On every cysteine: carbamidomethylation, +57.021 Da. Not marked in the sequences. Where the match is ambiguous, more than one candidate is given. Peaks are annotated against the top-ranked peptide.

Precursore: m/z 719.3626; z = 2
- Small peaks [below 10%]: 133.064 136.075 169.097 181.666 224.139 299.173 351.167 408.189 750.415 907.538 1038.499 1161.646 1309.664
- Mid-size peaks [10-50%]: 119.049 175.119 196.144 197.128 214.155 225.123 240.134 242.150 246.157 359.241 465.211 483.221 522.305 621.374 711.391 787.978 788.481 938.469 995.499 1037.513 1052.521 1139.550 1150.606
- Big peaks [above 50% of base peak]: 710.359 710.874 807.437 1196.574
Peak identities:
136.08 → imm. Y
175.12 → y1
214.16 → a2
224.14 → b2-H2O
225.12 → b2-NH3
242.15 → b2
246.16 → y2
299.17 → b3
359.24 → y3
483.22 → b6-NH3
522.31 → y4
621.37 → y5
710.36 → precursor-H2O++
750.42 → y6
807.44 → y7
938.47 → y8
995.50 → y9
1052.52 → y10
1139.55 → y11
1196.57 → y12
1309.66 → y13
Top candidate: QLGSGGMGEVYLAR, probability 99%
PTMs: none; Elemental formula: C61H100N18O20S; Monoisotopic mass: 1436.7082 Da; Precursor error: +1.7 ppm; Share of listed intensity explained: 67%; From protein: Serine/threonine-protein kinase PknF (pknF, P9WI75); Protein positions: 17-30; Organism: Mycobacterium tuberculosis; Neutral mass: 1436.711 Da; Residues the ladder does not order: none

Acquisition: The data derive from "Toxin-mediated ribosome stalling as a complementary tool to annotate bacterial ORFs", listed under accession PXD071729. Organism: Mycobacterium tuberculosis H37Rv. Digestion enzyme: trypsin. The measurements were made on Orbitrap Eclipse.